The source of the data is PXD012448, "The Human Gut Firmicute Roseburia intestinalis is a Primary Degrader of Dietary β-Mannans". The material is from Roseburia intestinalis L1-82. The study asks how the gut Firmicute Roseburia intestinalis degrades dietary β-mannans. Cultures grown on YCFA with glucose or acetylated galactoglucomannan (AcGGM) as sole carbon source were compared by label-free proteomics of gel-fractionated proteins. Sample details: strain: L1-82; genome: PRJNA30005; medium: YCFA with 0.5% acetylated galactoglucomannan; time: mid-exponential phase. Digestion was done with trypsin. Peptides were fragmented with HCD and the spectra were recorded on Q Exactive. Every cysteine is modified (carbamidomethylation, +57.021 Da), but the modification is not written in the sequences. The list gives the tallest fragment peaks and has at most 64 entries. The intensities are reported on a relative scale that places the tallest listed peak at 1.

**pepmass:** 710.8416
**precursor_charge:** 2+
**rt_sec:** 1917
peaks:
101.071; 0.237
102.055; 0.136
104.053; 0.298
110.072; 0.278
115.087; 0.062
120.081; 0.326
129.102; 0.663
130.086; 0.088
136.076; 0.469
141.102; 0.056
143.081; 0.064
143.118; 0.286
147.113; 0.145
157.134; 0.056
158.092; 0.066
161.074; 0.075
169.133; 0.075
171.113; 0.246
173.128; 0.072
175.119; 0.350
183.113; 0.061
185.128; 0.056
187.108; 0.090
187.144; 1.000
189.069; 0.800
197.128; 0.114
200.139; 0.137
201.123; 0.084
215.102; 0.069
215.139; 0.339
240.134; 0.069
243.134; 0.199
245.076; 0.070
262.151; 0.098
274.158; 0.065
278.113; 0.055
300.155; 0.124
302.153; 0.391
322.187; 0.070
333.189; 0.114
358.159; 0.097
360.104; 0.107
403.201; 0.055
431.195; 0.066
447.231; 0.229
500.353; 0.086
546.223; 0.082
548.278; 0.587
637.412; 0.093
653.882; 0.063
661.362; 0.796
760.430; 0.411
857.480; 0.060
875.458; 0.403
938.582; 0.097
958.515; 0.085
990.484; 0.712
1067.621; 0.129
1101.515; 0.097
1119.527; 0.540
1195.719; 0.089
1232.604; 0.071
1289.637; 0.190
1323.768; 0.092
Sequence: MGLEDDVLTNASR
Match confidence: confident, 99%
Competing matches: none
Modified residues: none | Monoisotopic mass: 1419.6664 Da | Mass error: +1.6 ppm | Intensity explained: 71% | From protein: CheW-like protein (cheW_2, C7GBT3) | Species: Roseburia intestinalis
Peak annotations:
187.144,internal-LT-CO
189.069,b2
661.362,y6
990.484,y9
548.278,y5
1119.527,y10
760.430,y7
875.458,y8
302.153,b3
175.119,y1
215.139,internal-LT
104.053,imm. M
143.118,internal-GL-CO
171.113,internal-GL
447.231,y4
243.134,internal-LE
1289.637,y12
102.055,imm. E
300.155,internal-GLE
333.189,y3
197.128,internal-LT-H2O
360.104,internal-EDD
262.151,y2
1101.515,y10-H2O
358.159,internal-LED
187.108,internal-DV-CO
546.223,b5
161.074,a2
1232.604,y11
245.076,internal-ED
215.102,internal-DV
431.195,b4
158.092,y1-NH3
274.158,a3
403.201,a4